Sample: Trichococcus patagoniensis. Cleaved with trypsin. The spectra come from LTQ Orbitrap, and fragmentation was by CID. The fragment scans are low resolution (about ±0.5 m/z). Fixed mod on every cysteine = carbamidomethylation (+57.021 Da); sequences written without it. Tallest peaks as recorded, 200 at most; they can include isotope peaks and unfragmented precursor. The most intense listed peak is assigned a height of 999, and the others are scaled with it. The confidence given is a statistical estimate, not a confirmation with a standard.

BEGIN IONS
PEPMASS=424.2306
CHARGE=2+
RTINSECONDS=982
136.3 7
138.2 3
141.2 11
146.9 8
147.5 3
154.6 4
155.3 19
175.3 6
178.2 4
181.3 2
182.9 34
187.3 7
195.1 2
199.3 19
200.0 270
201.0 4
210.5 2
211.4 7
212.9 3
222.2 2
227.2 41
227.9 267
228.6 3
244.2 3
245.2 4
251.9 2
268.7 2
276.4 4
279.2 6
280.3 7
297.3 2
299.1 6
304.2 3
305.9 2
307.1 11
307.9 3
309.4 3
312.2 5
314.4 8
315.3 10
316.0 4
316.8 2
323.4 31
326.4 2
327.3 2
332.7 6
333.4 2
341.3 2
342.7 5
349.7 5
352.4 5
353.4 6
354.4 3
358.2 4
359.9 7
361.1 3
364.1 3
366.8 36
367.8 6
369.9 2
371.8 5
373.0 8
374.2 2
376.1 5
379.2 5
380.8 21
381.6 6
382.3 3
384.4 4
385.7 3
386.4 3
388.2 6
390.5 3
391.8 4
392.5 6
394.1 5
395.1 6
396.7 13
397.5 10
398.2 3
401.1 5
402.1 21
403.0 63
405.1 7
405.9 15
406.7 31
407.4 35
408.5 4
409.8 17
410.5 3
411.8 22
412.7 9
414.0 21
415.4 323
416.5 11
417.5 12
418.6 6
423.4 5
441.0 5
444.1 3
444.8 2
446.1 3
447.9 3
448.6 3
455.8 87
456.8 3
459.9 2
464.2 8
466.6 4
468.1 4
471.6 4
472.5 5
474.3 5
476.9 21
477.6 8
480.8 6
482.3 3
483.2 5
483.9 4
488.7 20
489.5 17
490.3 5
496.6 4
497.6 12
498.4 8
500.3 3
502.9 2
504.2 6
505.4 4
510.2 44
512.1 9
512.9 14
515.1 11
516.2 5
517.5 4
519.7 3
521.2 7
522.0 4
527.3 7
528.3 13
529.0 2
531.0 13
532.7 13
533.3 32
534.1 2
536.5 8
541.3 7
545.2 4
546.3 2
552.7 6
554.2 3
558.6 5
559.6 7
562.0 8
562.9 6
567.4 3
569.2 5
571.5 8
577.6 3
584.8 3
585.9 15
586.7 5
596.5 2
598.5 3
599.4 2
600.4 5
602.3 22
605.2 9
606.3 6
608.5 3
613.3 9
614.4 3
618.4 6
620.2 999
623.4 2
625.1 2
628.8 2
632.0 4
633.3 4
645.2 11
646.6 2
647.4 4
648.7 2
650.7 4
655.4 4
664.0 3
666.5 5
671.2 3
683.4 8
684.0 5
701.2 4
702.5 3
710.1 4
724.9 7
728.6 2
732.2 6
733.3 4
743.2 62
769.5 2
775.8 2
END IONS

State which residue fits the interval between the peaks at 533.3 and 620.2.
For a gap of 86.9, the match is serine (S), with residue mass 87.0.

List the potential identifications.
  NISLSGEK - strong, 95%

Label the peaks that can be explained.
y5 at 533.3, y6 at 620.2, b2 at 227.9, y4-H2O at 402.1, y4-NH3 at 403.0, y6-H2O at 602.3, a2 at 200.0, precursor-H2O²⁺ at 415.4

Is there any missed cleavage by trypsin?
There are none.

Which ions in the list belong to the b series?
b2.